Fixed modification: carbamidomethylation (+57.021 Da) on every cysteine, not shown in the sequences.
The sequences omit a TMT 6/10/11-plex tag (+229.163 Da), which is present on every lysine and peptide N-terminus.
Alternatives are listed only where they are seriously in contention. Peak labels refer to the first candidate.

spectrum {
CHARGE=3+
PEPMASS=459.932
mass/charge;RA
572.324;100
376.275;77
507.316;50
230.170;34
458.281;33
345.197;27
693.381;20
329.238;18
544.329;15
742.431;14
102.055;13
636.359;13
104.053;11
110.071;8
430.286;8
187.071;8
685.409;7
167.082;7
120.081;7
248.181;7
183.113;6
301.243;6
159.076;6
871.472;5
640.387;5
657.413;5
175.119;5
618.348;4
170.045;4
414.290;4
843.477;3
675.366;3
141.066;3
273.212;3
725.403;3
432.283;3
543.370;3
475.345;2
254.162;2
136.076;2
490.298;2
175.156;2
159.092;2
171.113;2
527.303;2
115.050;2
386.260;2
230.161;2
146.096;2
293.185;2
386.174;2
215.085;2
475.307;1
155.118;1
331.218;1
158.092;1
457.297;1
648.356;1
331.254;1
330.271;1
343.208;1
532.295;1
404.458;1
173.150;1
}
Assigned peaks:
m/z 376.275: y1 +K
m/z 507.316: y2 +M
m/z 254.162: y2++
m/z 636.359: y3 +E
m/z 693.381: y4 +G
m/z 345.197: b1 +D
m/z 458.281: b2 +L
m/z 572.324: b3 +N
m/z 685.409: b4 +L
m/z 742.431: b5 +G
m/z 871.472: b6 +E
m/z 618.348: y3-H2O
m/z 675.366: y4-H2O
m/z 725.403: b5-NH3
m/z 430.286: a2
m/z 544.329: a3
m/z 657.413: a4
m/z 843.477: a6
m/z 159.076: internal GE-CO
m/z 171.113: internal LG
m/z 187.071: internal GE
m/z 102.055: imm(E)
m/z 104.053: imm(M)
m/z 230.170: whole tag
Best hit: DLNLGEMK
Assignment confidence: high
Modified residues: only the fixed ones | Molecular formula: C54[13C]8H106N12[15N]2O18S | Theoretical neutral mass: 1376.7739 Da | Share of listed intensity explained: 79% | Protein match: Programmed cell death protein 4 (PDCD4, Q53EL6) | Protein positions: 190-197 | Species: Homo sapiens | Residues the ladder does not order: none

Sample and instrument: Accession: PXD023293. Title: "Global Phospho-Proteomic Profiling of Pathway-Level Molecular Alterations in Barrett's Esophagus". The origin of the sample is Homo sapiens. Experimental condition: material: esophageal biopsy; multiplexed: Barrett's esophagus, paired adjacent normal and non-Barrett's control biopsies. The digest was prepared with trypsin. Which instrument? Q Exactive HF-X. The peak lists were processed by MaxQuant, which moves fragments of known charge to their 1+ m/z.